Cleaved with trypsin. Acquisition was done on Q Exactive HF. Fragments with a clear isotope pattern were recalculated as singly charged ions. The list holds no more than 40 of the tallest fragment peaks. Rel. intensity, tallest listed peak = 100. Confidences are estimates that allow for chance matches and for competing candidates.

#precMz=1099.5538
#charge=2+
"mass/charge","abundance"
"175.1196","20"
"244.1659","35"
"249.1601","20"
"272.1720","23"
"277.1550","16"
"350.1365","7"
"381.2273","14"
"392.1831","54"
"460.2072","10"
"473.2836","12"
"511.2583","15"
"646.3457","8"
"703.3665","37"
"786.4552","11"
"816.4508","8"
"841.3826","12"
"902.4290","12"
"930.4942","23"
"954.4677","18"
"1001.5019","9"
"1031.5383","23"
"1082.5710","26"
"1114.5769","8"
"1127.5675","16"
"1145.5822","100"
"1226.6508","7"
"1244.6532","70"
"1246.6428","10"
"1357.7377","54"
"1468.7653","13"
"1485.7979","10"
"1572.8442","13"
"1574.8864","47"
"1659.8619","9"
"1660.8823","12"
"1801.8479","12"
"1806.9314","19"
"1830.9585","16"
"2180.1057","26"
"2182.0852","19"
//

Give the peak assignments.
244.1659 y2
381.2273 y3
646.3457 y5
703.3665 y6
816.4508 y7
930.4942 y8
1031.5383 y9
1145.5822 y10
1244.6532 y11
1357.7377 y12
1485.7979 y13
1572.8442 y14
1659.8619 y15
1806.9314 y16
277.1550 b2
392.1831 b3
841.3826 b7
954.4677 b8
1127.5675 y10-H2O
1226.6508 y11-H2O
1468.7653 y13-NH3
249.1601 a2
350.1365 int. DFS
460.2072 int. GHQH

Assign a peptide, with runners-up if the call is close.
YLDFSSQLVNTNIGHQHPK [99%]

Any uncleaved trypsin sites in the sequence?
None were missed.

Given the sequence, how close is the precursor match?
+0.7 ppm, based on a calculated m/z of 1099.5531.